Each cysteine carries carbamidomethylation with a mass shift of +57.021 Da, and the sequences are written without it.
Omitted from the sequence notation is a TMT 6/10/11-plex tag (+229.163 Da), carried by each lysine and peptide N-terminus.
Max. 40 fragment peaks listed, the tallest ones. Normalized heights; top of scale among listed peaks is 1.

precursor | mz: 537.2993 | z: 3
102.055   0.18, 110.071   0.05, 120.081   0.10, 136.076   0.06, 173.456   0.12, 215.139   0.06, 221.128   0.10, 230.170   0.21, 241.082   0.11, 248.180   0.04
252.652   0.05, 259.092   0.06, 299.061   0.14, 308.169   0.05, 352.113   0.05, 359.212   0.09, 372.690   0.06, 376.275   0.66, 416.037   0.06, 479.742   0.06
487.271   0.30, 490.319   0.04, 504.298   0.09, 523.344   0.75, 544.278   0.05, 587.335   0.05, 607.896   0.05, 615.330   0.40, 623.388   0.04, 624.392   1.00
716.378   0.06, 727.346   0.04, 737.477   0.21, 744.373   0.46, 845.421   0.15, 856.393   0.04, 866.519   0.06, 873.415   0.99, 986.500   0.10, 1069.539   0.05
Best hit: EQQEEITFK
Confidence in the match: 99%
Calculated monoisotopic mass: 1608.8765 Da; Precursor error: -0.3 ppm; Share of listed intensity explained: 85%; Bonds covered: 8 of 8; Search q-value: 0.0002; Organism: Homo sapiens; Measured neutral mass: 1608.876 Da; Order not shown by the fragments: none
Explained peaks:
102.055   0.18 immonium E, 110.071   0.05 ?, 120.081   0.10 immonium F, 136.076   0.06 ?, 173.456   0.12 ?, 215.139   0.06 internal IT, 221.128   0.10 ?, 230.170   0.21 cleaved tag, 241.082   0.11 internal EE-H2O, 248.180   0.04 ?
252.652   0.05 ?, 259.092   0.06 internal EE, 299.061   0.14 ?, 308.169   0.05 ?, 352.113   0.05 ?, 359.212   0.09 b_1, 372.690   0.06 ?, 376.275   0.66 y_1, 416.037   0.06 ?, 479.742   0.06 ?
487.271   0.30 b_2, 490.319   0.04 ?, 504.298   0.09 ?, 523.344   0.75 y_2, 544.278   0.05 ?, 587.335   0.05 a_3, 607.896   0.05 ?, 615.330   0.40 b_3, 623.388   0.04 ?, 624.392   1.00 y_3
716.378   0.06 a_4, 727.346   0.04 b_4-NH3, 737.477   0.21 y_4, 744.373   0.46 b_4, 845.421   0.15 a_5, 856.393   0.04 b_5-NH3, 866.519   0.06 y_5, 873.415   0.99 b_5, 986.500   0.10 b_6, 1069.539   0.05 b_7-H2O

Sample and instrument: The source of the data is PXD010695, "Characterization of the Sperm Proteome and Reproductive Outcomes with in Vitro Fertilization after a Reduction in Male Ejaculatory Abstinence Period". The sample was prepared from Homo sapiens. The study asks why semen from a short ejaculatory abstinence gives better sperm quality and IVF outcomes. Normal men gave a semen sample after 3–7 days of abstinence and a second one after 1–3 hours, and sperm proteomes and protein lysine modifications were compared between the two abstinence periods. Experimental condition: material: sperm from semen; clinical group: normal. Digestion protease: trypsin. The spectra come from Orbitrap Fusion, and fragmentation was by HCD.